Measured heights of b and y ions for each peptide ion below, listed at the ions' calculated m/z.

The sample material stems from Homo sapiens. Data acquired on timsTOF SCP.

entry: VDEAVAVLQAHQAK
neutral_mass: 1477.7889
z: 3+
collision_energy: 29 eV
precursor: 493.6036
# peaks
215.10 37 [b2]
341.69 41 [y6^2+]
344.15 49 [b3]
346.21 35 [y3]
398.23 36 [y7^2+]
415.18 43 [b4]
447.76 37 [y8^2+]
483.27 68 [y4]
483.28 100 [y9^2+]
514.25 34 [b5]
532.81 38 [y10^2+]
554.30 32 [y5]
567.30 34 [b11^2+]
568.33 37 [y11^2+]
585.29 52 [b6]
631.33 22 [b12^2+]
632.85 38 [y12^2+]
682.36 63 [y6]
684.36 39 [b7]
690.37 12 [y13^2+]
795.45 47 [y7]
797.44 34 [b8]
894.52 30 [y8]
965.55 44 [y9]
1064.62 11 [y10]
1135.66 8 [y11]
END

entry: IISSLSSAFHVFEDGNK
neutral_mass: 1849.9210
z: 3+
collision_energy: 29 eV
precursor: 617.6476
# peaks
227.18 75 [b2]
625.79 68 [y11^2+]
669.31 100 [y12^2+]
709.32 66 [y6]
725.85 75 [y13^2+]
769.37 54 [y14^2+]
795.89 66 [b15^2+]
812.88 79 [y15^2+]
869.43 69 [y16^2+]
945.44 30 [y8]
1092.51 47 [y9]
END

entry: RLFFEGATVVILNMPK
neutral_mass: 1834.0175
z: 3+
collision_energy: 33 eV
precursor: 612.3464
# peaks
244.17 100 [y2]
375.21 63 [y3]
375.70 90 [b6^2+]
489.25 45 [y4]
564.33 28 [b4]
602.33 67 [y5]
715.42 39 [y6]
750.39 32 [b6]
814.49 82 [y7]
821.43 73 [b7]
END

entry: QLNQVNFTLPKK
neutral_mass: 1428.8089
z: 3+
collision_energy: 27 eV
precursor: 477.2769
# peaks
356.19 28 [b3]
367.23 38 [y6^2+]
372.26 45 [y3]
424.26 57 [y7^2+]
484.25 41 [b4]
485.34 100 [y4]
583.32 29 [b5]
586.39 15 [y5]
594.84 39 [y10^2+]
651.38 40 [y11^2+]
697.36 12 [b6]
733.46 26 [y6]
847.50 34 [y7]
946.57 17 [y8]
END

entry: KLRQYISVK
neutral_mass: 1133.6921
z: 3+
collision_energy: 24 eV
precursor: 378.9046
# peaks
305.18 83 [y5^2+]
333.21 35 [y3]
398.29 49 [b3]
445.27 49 [b7^2+]
503.81 100 [y8^2+]
END

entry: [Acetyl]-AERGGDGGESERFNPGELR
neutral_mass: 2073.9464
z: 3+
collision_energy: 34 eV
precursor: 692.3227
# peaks
288.20 76 [y2]
343.19 60 [y6^2+]
399.20 54 [b3]
474.27 57 [y4]
494.77 97 [y8^2+]
559.29 58 [y9^2+]
571.32 32 [y5]
602.81 61 [y10^2+]
628.27 100 [b6]
685.29 57 [b7]
685.36 12 [y6]
695.84 19 [y12^2+]
724.35 95 [y13^2+]
742.31 61 [b8]
752.82 60 [b14^2+]
829.86 55 [b16^2+]
832.43 35 [y7]
838.88 49 [y16^2+]
871.35 53 [b9]
894.38 60 [b17^2+]
950.92 54 [b18^2+]
1087.43 34 [b11]
1204.61 28 [y10]
END

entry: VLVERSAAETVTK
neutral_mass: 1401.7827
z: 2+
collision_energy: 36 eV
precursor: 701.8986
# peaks
248.16 82 [y2]
347.23 100 [y3]
448.28 85 [y4]
577.32 44 [y5]
597.37 37 [b5]
648.36 69 [y6]
719.39 88 [y7]
806.43 63 [y8]
826.48 39 [b8]
955.52 42 [b9]
1056.57 59 [b10]
1155.64 46 [b11]
END

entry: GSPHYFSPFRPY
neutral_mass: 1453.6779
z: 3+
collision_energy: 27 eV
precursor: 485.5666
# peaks
340.18 97 [y5^2+]
435.24 66 [y3]
542.24 100 [b5]
582.30 66 [y4]
607.29 50 [y9^2+]
655.82 66 [y10^2+]
679.36 78 [y5]
689.30 46 [b6]
766.39 47 [y6]
913.46 48 [y7]
1076.52 45 [y8]
END

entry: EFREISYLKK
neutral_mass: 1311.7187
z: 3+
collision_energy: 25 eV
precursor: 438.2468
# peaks
275.21 26 [y2]
276.18 63 [y4^2+]
281.63 10 [b4^2+]
319.70 58 [y5^2+]
338.18 31 [b5^2+]
388.29 90 [y3]
433.22 37 [b3]
440.76 4 [y7^2+]
518.81 33 [y8^2+]
551.36 16 [y4]
562.26 68 [b4]
583.81 100 [b9^2+]
592.35 61 [y9^2+]
638.39 37 [y5]
675.35 48 [b5]
762.38 68 [b6]
925.44 21 [b7]
1038.53 19 [b8]
END

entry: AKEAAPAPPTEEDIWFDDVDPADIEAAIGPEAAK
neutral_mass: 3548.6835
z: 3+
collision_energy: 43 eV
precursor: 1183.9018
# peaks
400.22 83 [b4]
471.26 73 [b5]
515.28 100 [y5]
572.30 82 [y6]
639.35 65 [b7]
676.86 75 [y14^2+]
685.39 84 [y7]
710.85 8 [b14^2+]
756.43 80 [y8]
934.94 78 [b17^2+]
1184.62 80 [y12]
1255.65 8 [y13]
1352.71 67 [y14]
1467.73 23 [y15]
END

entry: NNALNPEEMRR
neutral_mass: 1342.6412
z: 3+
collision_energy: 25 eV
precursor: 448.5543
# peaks
300.13 49 [b3]
409.20 62 [y6^2+]
413.21 29 [b4]
462.26 25 [y3]
466.22 54 [y7^2+]
522.77 100 [y8^2+]
558.28 58 [y9^2+]
615.31 40 [y10^2+]
817.40 33 [y6]
END